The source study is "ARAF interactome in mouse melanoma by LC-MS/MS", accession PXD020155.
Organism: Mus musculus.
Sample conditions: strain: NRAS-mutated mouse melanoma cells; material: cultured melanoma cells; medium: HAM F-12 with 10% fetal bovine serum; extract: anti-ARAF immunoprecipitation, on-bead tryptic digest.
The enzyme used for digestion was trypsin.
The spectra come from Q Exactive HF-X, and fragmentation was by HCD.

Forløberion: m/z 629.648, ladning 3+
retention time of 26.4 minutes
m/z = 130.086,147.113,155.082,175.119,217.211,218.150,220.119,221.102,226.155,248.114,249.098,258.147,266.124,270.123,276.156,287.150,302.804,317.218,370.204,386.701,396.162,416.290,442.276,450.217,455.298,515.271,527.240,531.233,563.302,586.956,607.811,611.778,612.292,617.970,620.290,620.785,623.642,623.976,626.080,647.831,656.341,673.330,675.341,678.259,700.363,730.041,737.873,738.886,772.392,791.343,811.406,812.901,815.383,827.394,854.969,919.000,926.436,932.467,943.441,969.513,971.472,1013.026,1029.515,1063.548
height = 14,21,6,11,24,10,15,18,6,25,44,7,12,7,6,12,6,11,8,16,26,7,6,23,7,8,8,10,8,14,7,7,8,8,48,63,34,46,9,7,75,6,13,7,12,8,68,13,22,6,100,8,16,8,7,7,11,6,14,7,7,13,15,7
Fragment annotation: 811.406: y(15)^2 | 656.341: y(13)^2 | 737.873: y(14)^2 | 623.976: parent-17^3 | 249.098: b(2)-17 | 623.642: parent-18^3 | 396.162: b(3)-17 | 248.114: b(2)-18 | 772.392: y(8) | 386.701: y(8)^2 | 586.956: y(16)^3 | 675.341: y(7) | 266.124: b(2) | 175.119: y(1) | 607.811: y(12)^2 | 647.831: y(13)-17^2
Call: QHFYPSRAQPPSSAASR
Match probability: 99%
Formula: C82H123N27O25
Calculated mass: 1885.9183 Da
Explained intensity: 48%
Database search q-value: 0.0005
Protein: Eukaryotic translation initiation factor 4 gamma 1 (Eif4g1, Q6NZJ6)
Position in protein: 56-72
Species: Mus musculus
Observed mass: 1885.922 Da
Residues the ladder does not order: S6-Q9, P11-S16